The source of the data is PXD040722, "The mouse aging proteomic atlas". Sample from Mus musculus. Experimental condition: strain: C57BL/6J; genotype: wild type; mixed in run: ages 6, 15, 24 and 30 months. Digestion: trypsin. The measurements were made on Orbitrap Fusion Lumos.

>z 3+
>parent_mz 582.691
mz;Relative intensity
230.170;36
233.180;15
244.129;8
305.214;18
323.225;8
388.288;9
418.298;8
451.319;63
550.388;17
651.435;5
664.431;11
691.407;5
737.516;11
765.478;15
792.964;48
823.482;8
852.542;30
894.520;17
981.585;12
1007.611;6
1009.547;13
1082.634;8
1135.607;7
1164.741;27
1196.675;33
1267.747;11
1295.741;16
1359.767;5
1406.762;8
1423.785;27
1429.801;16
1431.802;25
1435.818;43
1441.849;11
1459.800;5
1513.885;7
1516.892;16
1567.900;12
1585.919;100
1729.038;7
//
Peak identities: 451.319 -> y1, 1196.675 -> b5, 852.542 -> b2, 305.214 -> intact tag, 894.520 -> y5, 550.388 -> y2, 1295.741 -> b6, 765.478 -> y4, 1009.547 -> y6, 981.585 -> b3, 664.431 -> y3, 1267.747 -> a6, 737.516 -> b1, 1082.634 -> b4
Top hit: [TMTpro]-K[TMTpro]DETNVK[TMTpro] (0.99)
PTMs: a TMTpro tag on the N-terminus, a TMTpro tag on K1 and a TMTpro tag on K7; Theoretical neutral mass: 1745.0505 Da; Cleavages seen: 6 of 6; Taxon: Mus musculus; Measured neutral mass: 1745.051 Da